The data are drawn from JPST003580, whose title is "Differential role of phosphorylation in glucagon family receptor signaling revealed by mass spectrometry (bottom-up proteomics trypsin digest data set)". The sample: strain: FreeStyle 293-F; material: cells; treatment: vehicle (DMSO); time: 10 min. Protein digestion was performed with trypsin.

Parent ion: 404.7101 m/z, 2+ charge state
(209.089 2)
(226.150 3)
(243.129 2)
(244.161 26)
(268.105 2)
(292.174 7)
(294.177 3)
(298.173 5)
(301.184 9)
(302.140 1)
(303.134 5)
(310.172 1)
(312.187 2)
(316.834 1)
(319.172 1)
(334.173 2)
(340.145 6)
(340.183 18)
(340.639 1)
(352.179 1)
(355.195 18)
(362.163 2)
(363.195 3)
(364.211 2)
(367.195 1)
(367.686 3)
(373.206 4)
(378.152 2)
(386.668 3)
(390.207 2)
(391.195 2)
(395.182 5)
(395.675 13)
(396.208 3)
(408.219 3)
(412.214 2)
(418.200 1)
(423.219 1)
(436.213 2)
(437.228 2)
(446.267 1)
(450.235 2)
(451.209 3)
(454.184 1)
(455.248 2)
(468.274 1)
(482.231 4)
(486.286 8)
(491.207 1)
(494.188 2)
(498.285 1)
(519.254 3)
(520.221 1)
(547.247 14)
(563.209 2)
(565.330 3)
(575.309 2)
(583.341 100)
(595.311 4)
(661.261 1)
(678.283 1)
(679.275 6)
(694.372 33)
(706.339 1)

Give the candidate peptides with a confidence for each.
{"[Gln->pyro-Glu]-QNPLEPK": 0.98}

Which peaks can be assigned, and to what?
y2 244.161
y3 373.206
y4 486.286
y5 583.341
y5^2 292.174
b4 436.213
y3-H2O 355.195
y4-H2O 468.274
y5-H2O 565.330
y6-H2O^2 340.183
b4-H2O 418.200
b5-H2O 547.247
a4 408.219

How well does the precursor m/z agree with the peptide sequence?
The error is -8.7 ppm relative to the theoretical m/z of 404.7136.